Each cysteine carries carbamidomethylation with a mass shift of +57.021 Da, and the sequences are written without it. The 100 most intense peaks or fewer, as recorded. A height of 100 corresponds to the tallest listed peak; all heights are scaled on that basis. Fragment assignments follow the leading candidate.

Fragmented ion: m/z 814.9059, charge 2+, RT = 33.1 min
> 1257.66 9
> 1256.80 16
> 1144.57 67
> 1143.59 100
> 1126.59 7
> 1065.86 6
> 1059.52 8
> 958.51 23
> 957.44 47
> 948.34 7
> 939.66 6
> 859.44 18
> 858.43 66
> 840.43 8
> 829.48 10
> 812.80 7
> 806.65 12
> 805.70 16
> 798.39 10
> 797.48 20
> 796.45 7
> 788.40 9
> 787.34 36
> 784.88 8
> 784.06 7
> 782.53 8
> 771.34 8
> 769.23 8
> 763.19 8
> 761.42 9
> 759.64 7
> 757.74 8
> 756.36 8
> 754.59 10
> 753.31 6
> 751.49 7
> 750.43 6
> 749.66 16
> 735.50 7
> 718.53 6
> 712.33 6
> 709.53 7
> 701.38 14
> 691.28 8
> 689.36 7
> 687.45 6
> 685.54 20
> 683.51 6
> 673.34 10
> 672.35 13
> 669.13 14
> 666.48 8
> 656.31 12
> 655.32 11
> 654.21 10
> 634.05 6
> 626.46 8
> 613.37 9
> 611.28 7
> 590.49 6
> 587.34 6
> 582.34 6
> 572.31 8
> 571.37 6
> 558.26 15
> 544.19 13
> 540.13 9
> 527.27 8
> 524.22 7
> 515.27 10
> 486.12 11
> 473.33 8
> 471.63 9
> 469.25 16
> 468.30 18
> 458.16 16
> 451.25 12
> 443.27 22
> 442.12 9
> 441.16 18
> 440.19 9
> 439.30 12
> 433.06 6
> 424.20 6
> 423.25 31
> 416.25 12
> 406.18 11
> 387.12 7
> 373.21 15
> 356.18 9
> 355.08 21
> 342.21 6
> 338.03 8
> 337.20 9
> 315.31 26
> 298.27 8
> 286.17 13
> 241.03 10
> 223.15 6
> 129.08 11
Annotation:
1143.59  y10
1144.57  y10 isotope
858.43  y8
957.44  y9
787.34  y7
315.31  y3
958.51  y9 isotope
443.27  y4
355.08  b5-H2O
859.44  y8 isotope
468.30  b6-H2O
1256.80  y11
458.16  a6
558.26  y5
373.21  b5
286.17  b4
672.35  b7
656.31  y6-NH3
655.32  b7-NH3 or y6-H2O
129.08  y1-H2O
486.12  b6
654.21  b7-H2O
788.40  y7 isotope
1257.66  y11 isotope
840.43  y8-H2O
572.31  y10++
771.34  b8
298.27  y3-NH3
1126.59  y10-NH3
753.31  b8-H2O
Interpretation: GGGNSIWVANDDKPAK, very strong, 99%
Chemical formula: C70H109N21O24
Theoretical neutral mass: 1627.7954 Da
Mass error: +1.1 ppm
Matched intensity: 50%
Bonds covered: 9 of 15
Order not fixed by the main ion series: G1-N4, N10-D11, P14-K16

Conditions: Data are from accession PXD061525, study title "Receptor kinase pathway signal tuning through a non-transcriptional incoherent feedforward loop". Sample: Arabidopsis thaliana. Conditions of this sample: treatment: CLE45 peptide; material: roots; dose: 20 nM; time: 3 h treatment; extract: anti-GFP immunoprecipitate, gel lane 15-250 kDa. Digestion protease: trypsin. These spectra were measured on Orbitrap Fusion. Low-resolution MS/MS; allow 0.5 m/z on fragment masses.